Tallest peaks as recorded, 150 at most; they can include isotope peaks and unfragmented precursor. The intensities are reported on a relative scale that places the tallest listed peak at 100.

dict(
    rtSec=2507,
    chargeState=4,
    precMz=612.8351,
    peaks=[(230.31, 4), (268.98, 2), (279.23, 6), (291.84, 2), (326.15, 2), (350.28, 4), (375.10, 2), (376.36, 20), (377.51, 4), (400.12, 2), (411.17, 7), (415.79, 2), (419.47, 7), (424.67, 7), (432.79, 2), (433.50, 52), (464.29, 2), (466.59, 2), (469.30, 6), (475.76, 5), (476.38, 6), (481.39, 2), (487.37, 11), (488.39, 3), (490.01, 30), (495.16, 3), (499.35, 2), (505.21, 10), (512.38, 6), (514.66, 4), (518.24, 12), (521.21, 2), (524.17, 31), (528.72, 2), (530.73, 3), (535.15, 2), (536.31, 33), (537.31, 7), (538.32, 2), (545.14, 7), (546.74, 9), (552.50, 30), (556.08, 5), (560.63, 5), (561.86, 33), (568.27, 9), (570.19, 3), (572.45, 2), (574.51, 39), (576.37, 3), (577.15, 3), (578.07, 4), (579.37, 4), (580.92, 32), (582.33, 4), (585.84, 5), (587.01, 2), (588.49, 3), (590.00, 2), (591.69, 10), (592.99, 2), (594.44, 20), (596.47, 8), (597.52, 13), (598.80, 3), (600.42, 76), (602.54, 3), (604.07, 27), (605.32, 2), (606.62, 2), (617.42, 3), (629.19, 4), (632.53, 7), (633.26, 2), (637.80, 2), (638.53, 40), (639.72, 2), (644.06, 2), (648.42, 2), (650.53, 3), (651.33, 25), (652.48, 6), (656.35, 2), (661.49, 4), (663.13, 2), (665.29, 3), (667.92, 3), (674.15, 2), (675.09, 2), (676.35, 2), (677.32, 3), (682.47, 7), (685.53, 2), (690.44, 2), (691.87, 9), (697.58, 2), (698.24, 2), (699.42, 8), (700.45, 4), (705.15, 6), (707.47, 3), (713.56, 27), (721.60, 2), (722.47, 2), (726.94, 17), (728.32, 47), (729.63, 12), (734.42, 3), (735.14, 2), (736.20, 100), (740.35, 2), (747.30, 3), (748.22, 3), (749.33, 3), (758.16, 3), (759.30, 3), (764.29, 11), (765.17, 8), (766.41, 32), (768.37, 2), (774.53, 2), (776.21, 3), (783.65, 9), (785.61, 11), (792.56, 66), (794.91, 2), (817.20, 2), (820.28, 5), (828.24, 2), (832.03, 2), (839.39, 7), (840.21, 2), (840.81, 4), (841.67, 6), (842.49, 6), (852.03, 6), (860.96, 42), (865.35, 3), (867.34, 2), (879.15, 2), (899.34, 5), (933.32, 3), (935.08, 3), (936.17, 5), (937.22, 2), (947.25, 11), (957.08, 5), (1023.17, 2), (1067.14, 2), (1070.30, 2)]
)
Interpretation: [+229.1629]-GLSLQHIGRPHSGIDDC[+57.0215]K[+229.1629] (0.99)
Mods: a TMT 6/10/11-plex tag on the N-terminus, carbamidomethylation on C17 and a TMT 6/10/11-plex tag on K18
Chemical formula: C99[13C]8H176N30[15N]2O31S
Mass error: +0.2 ppm
Share of listed intensity explained: 61%
Cleavages seen: 14 of 17
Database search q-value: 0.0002
Protein match: ERI1 exoribonuclease 3 (ERI3, O43414)
Residues: 297-314
Residues whose order the peaks leave open: G1-S3, G8-R9
Ion assignments:
y1: 376.36
y1+i: 377.51
b6^2: 433.50
b3: 487.37
b3+i: 488.39
b7^2: 490.01
b12^3: 505.21
b13^3: 524.17
y2: 536.31
y2+i: 537.31
b14^3: 561.86
y13^3: 574.51
y8^2: 580.92
b9^2: 596.47
b4: 600.42
b16^3: 638.53
y3: 651.33
y3+i: 652.48
b17^3: 691.87
b11^2: 713.56
y11-18^2: 726.94
b5: 728.32
y11^2: 736.20
y4: 766.41
y12-18^2: 783.65
b13^2: 785.61
y12^2: 792.56
y13^2: 860.96

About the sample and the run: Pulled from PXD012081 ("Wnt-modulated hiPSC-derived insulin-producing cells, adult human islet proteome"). Taxonomy: Homo sapiens. Experimental condition: run type: fraction series; material: hiPSC-derived pancreatic endocrine cells and adult pancreatic islets (mixed in TMT pool); extract: basic pH reversed-phase peptide fraction. Digestion enzyme: trypsin. Instrument: Orbitrap Fusion; fragmentation: CID. Low-resolution MS/MS; allow 0.5 m/z on fragment masses.